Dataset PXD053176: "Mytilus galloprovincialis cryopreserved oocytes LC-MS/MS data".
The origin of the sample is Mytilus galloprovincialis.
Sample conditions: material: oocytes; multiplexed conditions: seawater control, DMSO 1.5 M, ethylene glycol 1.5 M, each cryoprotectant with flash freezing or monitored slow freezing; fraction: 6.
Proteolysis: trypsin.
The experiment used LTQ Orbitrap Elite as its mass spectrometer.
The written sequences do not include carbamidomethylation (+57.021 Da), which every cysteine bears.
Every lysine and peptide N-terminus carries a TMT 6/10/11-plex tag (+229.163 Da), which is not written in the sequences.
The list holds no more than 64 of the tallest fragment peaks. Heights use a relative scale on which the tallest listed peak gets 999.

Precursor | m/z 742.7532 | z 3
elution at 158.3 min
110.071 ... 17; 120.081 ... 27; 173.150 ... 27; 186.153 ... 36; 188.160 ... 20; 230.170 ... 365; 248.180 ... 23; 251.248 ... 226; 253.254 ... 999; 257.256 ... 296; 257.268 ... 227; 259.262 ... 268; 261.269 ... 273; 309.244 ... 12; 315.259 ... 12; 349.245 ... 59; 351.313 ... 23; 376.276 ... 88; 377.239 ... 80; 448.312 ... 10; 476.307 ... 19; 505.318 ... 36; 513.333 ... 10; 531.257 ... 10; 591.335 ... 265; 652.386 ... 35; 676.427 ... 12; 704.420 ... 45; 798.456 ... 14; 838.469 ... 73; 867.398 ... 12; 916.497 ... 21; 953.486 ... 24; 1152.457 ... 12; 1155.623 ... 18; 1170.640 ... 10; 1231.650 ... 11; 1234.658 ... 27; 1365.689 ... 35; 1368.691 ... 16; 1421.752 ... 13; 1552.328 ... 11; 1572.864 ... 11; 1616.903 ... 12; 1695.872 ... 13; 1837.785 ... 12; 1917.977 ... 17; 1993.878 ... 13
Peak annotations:
120.08,imm(F)
230.17,intact tag
349.25,a1
376.28,y1
377.24,b1
448.31,a2
476.31,b2
505.32,y2
591.34,b3
652.39,y3
676.43,a4
704.42,b4
838.47,y4
916.50,b6
953.49,y5
ID: FVDLPDKDWFEK (confident)
Mods: only the fixed ones | Elemental formula: C98[13C]12H163N18[15N]3O27 | Calculated mass: 2225.2341 Da | Error: +1.7 ppm | Share of listed intensity explained: 30% | Backbone bonds with an ion: 10 of 11 | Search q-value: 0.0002 | Protein's organism: Mytilus galloprovincialis | Neutral mass: 2225.238 Da | Residues the ladder does not order: P5-D6